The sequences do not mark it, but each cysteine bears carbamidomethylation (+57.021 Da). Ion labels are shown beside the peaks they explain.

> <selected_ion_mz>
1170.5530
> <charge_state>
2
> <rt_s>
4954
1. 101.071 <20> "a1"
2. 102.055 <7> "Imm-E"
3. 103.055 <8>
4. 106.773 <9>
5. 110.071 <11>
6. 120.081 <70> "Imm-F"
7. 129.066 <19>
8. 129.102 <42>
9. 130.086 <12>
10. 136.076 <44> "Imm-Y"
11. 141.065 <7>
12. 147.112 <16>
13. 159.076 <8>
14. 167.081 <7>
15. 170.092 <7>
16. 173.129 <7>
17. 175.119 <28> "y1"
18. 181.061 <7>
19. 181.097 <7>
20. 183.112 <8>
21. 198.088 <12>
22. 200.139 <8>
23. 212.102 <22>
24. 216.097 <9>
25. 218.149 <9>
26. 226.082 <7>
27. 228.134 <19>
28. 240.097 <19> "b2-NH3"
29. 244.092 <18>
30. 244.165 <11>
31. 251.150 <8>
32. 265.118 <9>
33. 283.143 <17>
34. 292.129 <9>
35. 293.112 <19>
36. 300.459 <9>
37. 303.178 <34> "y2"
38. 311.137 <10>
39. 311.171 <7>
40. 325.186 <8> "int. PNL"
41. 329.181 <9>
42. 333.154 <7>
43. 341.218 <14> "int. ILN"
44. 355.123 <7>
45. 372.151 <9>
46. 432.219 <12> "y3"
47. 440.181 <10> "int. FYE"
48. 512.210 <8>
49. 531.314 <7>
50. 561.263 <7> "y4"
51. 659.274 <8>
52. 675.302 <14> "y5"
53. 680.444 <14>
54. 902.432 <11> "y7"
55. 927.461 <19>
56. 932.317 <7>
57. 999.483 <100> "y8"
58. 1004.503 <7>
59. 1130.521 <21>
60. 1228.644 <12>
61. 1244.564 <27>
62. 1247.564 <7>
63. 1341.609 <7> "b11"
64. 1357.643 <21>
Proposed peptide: QQSAFYEILNM(+15.99)PNLNEEQR (0.75)

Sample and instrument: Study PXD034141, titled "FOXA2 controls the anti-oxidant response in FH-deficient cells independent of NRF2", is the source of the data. Organism: Mus musculus. Recorded for this sample: strain: Fh1-/- clone 1 cell line; material: cells; genotype: Fh1 knockout; time: 48 hours culture; extract: RIME immunoprecipitation, on-bead tryptic digest. Digestion was done with trypsin. These are HCD spectra acquired on Q Exactive HF.